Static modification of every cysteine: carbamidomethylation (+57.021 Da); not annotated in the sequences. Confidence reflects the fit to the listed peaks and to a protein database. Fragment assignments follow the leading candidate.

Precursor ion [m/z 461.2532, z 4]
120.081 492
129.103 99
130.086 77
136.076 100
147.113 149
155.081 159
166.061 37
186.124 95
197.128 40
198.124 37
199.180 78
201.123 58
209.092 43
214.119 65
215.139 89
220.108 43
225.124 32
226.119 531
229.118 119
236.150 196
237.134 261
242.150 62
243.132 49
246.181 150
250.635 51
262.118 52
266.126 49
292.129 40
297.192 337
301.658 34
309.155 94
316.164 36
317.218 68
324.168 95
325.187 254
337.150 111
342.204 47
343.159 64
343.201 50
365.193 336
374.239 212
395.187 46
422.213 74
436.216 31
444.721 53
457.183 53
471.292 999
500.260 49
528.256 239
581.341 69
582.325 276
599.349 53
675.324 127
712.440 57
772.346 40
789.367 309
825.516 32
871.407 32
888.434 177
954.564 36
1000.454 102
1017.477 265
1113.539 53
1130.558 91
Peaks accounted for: 147.113 -> y1 +K, 246.181 -> y2 +V, 317.218 -> y3 +A, 374.239 -> y4 +G, 471.292 -> y5 +P, 236.150 -> y5++, 599.349 -> y6 +Q, 712.440 -> y7 +I, 825.516 -> y8 +L, 954.564 -> y9 +E, 237.134 -> b2 +VH, 365.193 -> b3 +Q, 528.256 -> b4 +Y, 675.324 -> b5 +F, 789.367 -> b6 +N, 395.187 -> b6++, 888.434 -> b7 +V, 444.721 -> b7++, 1017.477 -> b8 +E, 1130.558 -> b9 +L, 129.103 -> y1-H2O, 130.086 -> y1-NH3, 582.325 -> y6-NH3, 772.346 -> b6-NH3, 871.407 -> b7-NH3, 1000.454 -> b8-NH3, 1113.539 -> b9-NH3, 500.260 -> a4, 155.081 -> internal-PG, 186.124 -> internal-NV-CO, 198.124 -> internal-QP-CO, 201.123 -> internal-VE-CO, 214.119 -> internal-NV, 215.139 -> internal-EL-CO, 225.124 -> internal-EL-H2O, 226.119 -> internal-QP, 229.118 -> internal-VE, 242.150 -> internal-IQ, 243.132 -> internal-EL, 262.118 -> internal-FN, 266.126 -> internal-HQ, 292.129 -> internal-QY, 325.187 -> internal-PGAV, 342.204 -> internal-VEL, 343.159 -> internal-NVE, 120.081 -> immonium F, 136.076 -> immonium Y
Rank 1: VHQYFNVELIQPGAVK (very high)
Formula: C86H132N22O23 | Protein's organism: Homo sapiens | Order not fixed by the main ion series: V1-H2

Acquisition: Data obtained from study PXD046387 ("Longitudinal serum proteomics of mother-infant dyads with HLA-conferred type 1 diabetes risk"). Derived from Homo sapiens. Protease used: trypsin. Measured on Q Exactive HF (HCD).